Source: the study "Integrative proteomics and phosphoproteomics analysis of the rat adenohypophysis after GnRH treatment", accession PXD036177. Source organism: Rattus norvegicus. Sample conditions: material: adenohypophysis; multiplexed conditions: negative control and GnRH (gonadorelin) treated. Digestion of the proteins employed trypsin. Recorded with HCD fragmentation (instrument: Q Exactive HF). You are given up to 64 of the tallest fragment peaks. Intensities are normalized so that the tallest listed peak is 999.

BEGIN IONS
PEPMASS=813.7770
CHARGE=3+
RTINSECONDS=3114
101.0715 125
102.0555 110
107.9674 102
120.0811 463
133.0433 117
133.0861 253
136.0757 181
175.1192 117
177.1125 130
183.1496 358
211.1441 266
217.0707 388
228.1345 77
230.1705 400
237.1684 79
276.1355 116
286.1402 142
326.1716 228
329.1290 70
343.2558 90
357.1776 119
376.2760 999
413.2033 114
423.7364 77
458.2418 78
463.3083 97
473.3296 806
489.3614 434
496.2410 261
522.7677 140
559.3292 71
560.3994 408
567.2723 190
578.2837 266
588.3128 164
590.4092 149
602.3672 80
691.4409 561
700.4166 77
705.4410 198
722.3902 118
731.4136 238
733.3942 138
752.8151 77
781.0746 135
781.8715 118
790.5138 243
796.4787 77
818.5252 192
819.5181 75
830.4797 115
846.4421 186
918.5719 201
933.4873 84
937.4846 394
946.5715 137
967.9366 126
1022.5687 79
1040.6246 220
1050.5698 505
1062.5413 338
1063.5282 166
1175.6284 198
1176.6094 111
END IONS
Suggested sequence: [+229.1629]-ITEC[+57.0215]LSELC[+57.0215]SVQVMALK[+229.1629], probability 99%
PTMs: a TMT 6/10/11-plex tag on the N-terminus, carbamidomethylation on C4, carbamidomethylation on C9 and a TMT 6/10/11-plex tag on K17 | Formula: C99[13C]8H185N23[15N]2O32S3 | Calculated monoisotopic mass: 2438.2989 Da | Precursor mass error: +4.2 ppm | Intensity explained: 33% | Backbone bonds with an ion: 10 of 16 | Protein: Transportin 3 (Tnpo3, D4AAM0) | Protein's organism: Rattus norvegicus | Precursor neutral mass: 2438.309 Da | Order taken from the database: T2-S6, C9-V11
Annotated peaks:
101.07  imm(Q)
102.06  imm(E)
133.04  imm(C(cam))
230.17  intact tag
343.26  b1
376.28  y1
458.24  int(VQVM)
489.36  y2
560.40  y3
691.44  y4
790.51  y5
918.57  y6
933.49  b6
1062.54  b7
1175.63  b8